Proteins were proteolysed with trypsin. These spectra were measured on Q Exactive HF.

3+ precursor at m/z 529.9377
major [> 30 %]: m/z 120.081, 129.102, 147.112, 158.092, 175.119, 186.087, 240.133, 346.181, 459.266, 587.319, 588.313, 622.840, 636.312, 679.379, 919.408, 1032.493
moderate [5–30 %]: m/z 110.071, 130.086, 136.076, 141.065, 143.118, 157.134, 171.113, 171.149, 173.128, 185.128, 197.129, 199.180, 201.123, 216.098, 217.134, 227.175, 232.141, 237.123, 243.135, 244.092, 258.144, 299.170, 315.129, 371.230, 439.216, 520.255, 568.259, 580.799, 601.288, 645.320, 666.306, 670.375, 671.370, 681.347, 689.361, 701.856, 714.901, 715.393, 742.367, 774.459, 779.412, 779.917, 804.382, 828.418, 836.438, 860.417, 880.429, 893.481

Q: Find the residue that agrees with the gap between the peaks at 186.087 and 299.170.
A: It works out to 113.083, which fits leucine or isoleucine (L/I) (residue mass 113.084).

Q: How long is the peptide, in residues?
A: Its length is 14 residues.

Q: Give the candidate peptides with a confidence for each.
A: NAIEKLDDTELNGR (prob. 0.99)

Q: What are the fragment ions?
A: a(2) (158.092); y(1) (175.119); b(2) (186.087); y(2) (232.141); b(3) (299.170); y(3) (346.181); IEK internal (371.230); y(4) (459.266); y(10)^2 (580.799); y(5) (588.313); y(11)-H2O^2 (636.312); y(11)^2 (645.320); y(6) (689.361); y(12)^2 (701.856); y(7) (804.382); y(8) (919.408); y(9) (1032.493)